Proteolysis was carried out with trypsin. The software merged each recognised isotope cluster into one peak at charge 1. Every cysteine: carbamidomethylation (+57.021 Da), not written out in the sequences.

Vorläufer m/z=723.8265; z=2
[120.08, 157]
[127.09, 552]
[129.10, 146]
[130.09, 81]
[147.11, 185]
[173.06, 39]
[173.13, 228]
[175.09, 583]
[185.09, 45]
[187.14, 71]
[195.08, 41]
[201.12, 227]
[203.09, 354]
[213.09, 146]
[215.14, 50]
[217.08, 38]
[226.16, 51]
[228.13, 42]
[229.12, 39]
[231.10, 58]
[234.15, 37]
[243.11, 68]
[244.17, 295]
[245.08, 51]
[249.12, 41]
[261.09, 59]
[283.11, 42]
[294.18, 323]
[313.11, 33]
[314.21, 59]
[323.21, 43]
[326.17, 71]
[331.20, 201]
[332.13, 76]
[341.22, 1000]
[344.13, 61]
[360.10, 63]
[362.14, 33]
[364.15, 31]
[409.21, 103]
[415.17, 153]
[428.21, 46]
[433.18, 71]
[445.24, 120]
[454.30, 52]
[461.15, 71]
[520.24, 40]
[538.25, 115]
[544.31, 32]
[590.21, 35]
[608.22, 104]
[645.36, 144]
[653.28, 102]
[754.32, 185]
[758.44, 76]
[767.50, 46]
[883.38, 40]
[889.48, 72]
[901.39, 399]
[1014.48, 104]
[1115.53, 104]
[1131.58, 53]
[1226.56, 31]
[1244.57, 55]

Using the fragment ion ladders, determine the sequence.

A precursor at m/z 723.8265 with charge 2+ means a neutral mass of 1445.638 Da.

The y series is read from the C-terminus and starts from water plus a proton (19.018):
y1 147.11: +128.09 = K
y2 294.18: +147.07 = F
y3 409.21: +115.03 = D
y4 538.25: +129.04 = E
y5 653.28: +115.03 = D
y6 754.32: +101.04 = T
y7 901.39: +147.07 = F
y8 1014.48: +113.09 = L/I
y9 1115.53: +101.05 = T
y10 1244.57: +129.04 = E
Remaining mass between the last y ion and MH+: 202.08 = tentatively A + M, or D + S, or T + T, order unknown

b series, read from the N-terminus, beginning at a proton (1.007):
b2 203.09: +202.08 = tentatively A + M, or T + T, order unknown
b3 332.13: +129.04 = E
b4 433.18: +101.05 = T

Reading, N- to C-terminus: <202.08>ETLFTDEDFK (unresolved stretches are given as masses). Leu and Ile weigh the same, so both are written L.

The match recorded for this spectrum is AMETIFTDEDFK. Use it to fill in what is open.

The gap of 202.08 is AM, calculated 202.078.
The peptide's calculated mass is 1445.638 Da.

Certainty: 0.99
Ion assignments: 120.08 = immonium F | 129.10 = y1-18 | 130.09 = y1-17 | 147.11 = y1 | 175.09 = a2 | 187.14 = int. TI-28 | 203.09 = b2 | 213.09 = int. ET-18 | 215.14 = int. TI | 217.08 = int. TD | 231.10 = int. ET | 245.08 = int. DE | 249.12 = int. FT | 261.09 = int. ME | 294.18 = y2 | 332.13 = b3 | 344.13 = int. MET-18 | 360.10 = int. DED | 362.14 = int. MET | 364.15 = int. FTD | 409.21 = y3 | 415.17 = b4-18 | 433.18 = b4 | 461.15 = int. TDED | 520.24 = y4-18 | 538.25 = y4 | 653.28 = y5 | 754.32 = y6 | 883.38 = y7-18 | 901.39 = y7 | 1014.48 = y8 | 1115.53 = y9 | 1226.56 = y10-18 | 1244.57 = y10